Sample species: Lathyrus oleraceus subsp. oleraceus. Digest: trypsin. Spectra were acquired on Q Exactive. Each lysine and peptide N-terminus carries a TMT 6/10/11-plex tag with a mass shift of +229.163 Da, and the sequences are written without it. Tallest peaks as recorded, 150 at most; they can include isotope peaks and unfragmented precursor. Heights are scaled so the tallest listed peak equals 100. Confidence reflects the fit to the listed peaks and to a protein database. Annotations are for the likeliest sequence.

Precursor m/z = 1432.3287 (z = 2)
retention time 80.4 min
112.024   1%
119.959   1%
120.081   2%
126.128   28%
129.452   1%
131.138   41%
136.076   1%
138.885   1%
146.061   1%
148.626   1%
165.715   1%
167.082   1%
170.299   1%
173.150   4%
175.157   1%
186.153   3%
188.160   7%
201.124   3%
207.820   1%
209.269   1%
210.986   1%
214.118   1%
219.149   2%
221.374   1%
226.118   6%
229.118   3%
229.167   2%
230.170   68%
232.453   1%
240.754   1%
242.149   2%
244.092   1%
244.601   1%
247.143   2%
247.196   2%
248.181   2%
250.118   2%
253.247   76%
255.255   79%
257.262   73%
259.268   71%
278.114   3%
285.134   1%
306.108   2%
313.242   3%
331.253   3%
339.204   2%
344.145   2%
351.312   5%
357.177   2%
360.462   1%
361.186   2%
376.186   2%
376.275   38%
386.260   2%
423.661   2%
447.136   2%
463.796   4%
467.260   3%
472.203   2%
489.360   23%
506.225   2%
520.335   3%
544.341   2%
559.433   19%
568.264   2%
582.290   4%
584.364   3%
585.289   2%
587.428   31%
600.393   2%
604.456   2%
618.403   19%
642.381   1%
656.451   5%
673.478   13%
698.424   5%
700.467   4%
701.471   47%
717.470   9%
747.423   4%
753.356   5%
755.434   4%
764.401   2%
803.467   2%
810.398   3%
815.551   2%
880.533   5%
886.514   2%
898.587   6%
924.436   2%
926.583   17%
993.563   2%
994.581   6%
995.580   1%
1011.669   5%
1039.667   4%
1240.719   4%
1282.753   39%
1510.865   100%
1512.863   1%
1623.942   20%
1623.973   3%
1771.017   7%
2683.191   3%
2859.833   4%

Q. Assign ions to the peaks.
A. 376.275 is y1+ +K, 489.360 is y2+ +I, 618.403 is y3+ +E, 717.470 is y4+ +V, 880.533 is y5+ +Y, 994.581 is y6+ +N, 1240.719 is y8+ +FV, 587.428 is b1+ +K, 701.471 is b2+ +N, 926.583 is b4+ +PQ, 1039.667 is b5+ +L, 1282.753 is b7+ +QD, 1510.865 is b9+ +LD, 1623.942 is b10+ +I, 1771.017 is b11+ +F, 600.393 is y3-H2O+, 747.423 is b9-NH3++, 803.467 is b10-H2O++, 559.433 is a1+, 673.478 is a2+, 898.587 is a4+, 1011.669 is a5+, 201.124 is internal DL-CO, 214.118 is internal VN, 219.149 is internal FV-CO, 226.118 is internal PQ, 229.118 is internal DL, 242.149 is internal QL, 244.092 is internal QD, 247.143 is internal FV, 250.118 is internal NY-CO, 278.114 is internal NY, 339.204 is internal PQL, 344.145 is internal DLD, 357.177 is internal LQD, 361.186 is internal FVN, 376.186 is internal DIF, 467.260 is internal PQLQ, 472.203 is internal QDLD, 506.225 is internal NYVE, 582.290 is internal PQLQD, 120.081 is imm F, 136.076 is imm Y, 230.170 is intact tag, 126.128 is tag reporter, 131.138 is tag reporter, 995.580 is y6+ 13C

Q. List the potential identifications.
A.
* KNPQLQDLDIFVNYVEIK (99%)